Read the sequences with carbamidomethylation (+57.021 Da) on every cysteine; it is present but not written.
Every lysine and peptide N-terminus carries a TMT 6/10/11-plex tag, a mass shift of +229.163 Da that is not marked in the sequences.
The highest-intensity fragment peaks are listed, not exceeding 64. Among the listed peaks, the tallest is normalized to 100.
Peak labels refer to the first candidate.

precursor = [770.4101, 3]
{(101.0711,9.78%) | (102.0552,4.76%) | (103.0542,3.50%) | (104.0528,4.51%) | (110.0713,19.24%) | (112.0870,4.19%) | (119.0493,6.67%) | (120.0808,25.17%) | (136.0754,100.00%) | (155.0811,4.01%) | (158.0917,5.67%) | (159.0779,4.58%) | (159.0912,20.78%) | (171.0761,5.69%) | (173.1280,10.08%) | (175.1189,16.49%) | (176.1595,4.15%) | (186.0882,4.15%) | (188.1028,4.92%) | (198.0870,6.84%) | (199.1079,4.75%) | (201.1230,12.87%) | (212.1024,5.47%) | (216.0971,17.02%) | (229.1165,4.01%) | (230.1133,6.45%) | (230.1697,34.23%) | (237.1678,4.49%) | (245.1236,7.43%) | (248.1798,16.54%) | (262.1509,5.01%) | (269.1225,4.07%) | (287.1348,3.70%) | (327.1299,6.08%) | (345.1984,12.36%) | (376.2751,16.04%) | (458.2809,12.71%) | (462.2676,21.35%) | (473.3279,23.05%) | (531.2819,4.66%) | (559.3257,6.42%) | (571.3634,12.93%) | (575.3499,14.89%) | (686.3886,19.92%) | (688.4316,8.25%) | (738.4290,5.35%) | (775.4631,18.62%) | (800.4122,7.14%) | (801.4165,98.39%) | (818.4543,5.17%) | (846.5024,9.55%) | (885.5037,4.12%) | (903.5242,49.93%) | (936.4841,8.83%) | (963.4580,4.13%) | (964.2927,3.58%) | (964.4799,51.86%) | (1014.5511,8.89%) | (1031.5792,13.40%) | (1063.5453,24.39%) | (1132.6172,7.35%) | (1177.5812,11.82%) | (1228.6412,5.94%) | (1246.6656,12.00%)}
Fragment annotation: 101.0711 -> immonium Q; 112.0870 -> immonium R-NH3; 136.0754 -> immonium Y; 158.0917 -> y(1)-NH3; 173.1280 -> int. SL-CO; 175.1189 -> y(1); 186.0882 -> int. QG; 188.1028 -> int. NT-CO; 198.0870 -> int. NT-H2O; 201.1230 -> int. SL; 212.1024 -> int. TQ-H2O; 216.0971 -> int. NT; 229.1165 -> int. LD; 230.1133 -> int. TQ; 230.1697 -> cleaved tag; 245.1236 -> y(2)-NH3; 262.1509 -> y(2); 269.1225 -> int. TQG-H2O; 287.1348 -> int. TQG; 345.1984 -> b(1); 458.2809 -> b(2); 462.2676 -> y(4); 571.3634 -> b(3); 575.3499 -> y(5); 686.3886 -> b(4); 688.4316 -> y(6); 775.4631 -> y(7); 801.4165 -> b(5); 846.5024 -> y(8); 885.5037 -> y(9)-H2O; 903.5242 -> y(9); 936.4841 -> a(6); 964.4799 -> b(6); 1014.5511 -> y(10)-NH3; 1031.5792 -> y(10); 1063.5453 -> b(7); 1132.6172 -> y(11); 1177.5812 -> b(8); 1246.6656 -> y(12)
Hits:
* DLLDDYVNTQGASLLSLSR - 0.99
Formula: C97[13C]4H166N25[15N]O35 | Theoretical neutral mass: 2308.2113 Da | Mass error: -1.2 ppm | Matched intensity: 76% | Bond coverage: 17 of 18 | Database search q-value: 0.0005 | Source protein: Plasminogen (PLG, P06868) | Location: 27-45 | Species: Bos taurus | Specificity: one end was not made by the enzyme | Stretches of unproven order: S16-L17

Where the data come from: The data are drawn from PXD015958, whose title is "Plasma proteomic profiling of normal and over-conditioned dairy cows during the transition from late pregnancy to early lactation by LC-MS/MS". This one is from Bos taurus. Sample details: strain: Holstein; material: blood plasma. The sample was digested using trypsin. The instrument was Q Exactive Plus.